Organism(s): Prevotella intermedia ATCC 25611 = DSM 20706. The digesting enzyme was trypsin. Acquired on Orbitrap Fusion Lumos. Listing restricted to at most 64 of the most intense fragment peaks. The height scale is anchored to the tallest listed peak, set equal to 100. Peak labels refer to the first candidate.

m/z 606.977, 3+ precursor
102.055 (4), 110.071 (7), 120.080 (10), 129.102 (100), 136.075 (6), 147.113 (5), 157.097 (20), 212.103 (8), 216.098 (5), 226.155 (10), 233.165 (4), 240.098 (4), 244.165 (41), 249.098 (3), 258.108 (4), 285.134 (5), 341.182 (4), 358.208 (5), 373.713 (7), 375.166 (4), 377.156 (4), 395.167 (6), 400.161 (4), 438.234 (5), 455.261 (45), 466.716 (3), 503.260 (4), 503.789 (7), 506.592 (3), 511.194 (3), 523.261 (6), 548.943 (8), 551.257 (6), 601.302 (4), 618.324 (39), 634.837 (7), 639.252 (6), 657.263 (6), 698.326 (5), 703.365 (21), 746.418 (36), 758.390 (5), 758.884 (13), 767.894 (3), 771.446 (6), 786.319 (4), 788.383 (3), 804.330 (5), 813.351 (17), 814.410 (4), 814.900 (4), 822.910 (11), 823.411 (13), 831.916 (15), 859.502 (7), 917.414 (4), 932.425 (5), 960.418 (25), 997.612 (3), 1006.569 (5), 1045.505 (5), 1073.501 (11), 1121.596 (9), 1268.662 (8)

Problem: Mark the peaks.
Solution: 147.113 is y(1) +K, 244.165 is y(2) +P, 358.208 is y(3) +N, 455.261 is y(4) +P, 618.324 is y(5) +Y, 746.418 is y(6) +K, 373.713 is y(6)^2, 859.502 is y(7) +I, 1006.569 is y(8) +F, 503.789 is y(8)^2, 1121.596 is y(9) +D, 1268.662 is y(10) +F, 634.837 is y(10)^2, 703.365 is y(11)^2 +H, 831.916 is y(13)^2 +EQ, 157.097 is b(2) +GV, 551.257 is b(5) +EQH, 698.326 is b(6) +F, 813.351 is b(7) +D, 960.418 is b(8) +F, 1073.501 is b(9) +I, 601.302 is b(10)^2 +K, 788.383 is b(13)^2 +YPN, 226.155 is y(2)-H2O, 341.182 is y(3)-NH3, 438.234 is y(4)-NH3, 758.390 is y(12)-H2O^2, 758.884 is y(12)-NH3^2, 822.910 is y(13)-H2O^2, 823.411 is y(13)-NH3^2, 129.102 is a(2), 523.261 is a(5), 932.425 is a(8), 1045.505 is a(9), 212.103 is int. PN, 240.098 is int. EQ-H2O, 258.108 is int. EQ, 285.134 is int. HF, 375.166 is int. YPN, 377.156 is int. EQH-H2O, 395.167 is int. EQH, 400.161 is int. HFD, 503.260 is int. KYPN, 102.055 is imm E, 110.071 is imm H, 120.080 is imm F, 136.075 is imm Y

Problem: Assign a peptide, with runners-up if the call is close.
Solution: GVEQHFDFIKYPNPK (confident)

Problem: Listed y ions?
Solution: y1, y2, y3, y4, y5, y6, y7, y8, y9, y10, y11 and y13.